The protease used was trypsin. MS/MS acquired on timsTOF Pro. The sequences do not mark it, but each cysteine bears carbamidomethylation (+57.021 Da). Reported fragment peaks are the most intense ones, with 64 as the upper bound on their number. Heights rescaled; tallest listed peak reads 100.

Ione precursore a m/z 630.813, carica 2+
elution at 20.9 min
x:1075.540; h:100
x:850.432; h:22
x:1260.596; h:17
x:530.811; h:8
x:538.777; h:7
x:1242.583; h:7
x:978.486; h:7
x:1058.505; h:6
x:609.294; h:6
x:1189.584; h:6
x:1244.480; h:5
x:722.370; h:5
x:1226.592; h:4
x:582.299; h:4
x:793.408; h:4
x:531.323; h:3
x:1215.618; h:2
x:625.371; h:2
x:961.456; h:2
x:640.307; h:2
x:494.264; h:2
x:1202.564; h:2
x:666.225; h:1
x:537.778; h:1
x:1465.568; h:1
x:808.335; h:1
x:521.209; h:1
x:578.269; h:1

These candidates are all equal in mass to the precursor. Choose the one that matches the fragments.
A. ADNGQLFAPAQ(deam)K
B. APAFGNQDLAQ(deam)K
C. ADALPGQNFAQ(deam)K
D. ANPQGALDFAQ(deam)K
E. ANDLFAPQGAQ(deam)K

D, peptide ANPQGALDFAQ(deam)K.

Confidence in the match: fairly high
Fragment matches: 494.264 y4, 609.294 y5, 722.370 y6, 793.408 y7, 850.432 y8, 978.486 y9, 1075.540 y10, 1189.584 y11, 961.456 y9-NH3, 1058.505 y10-NH3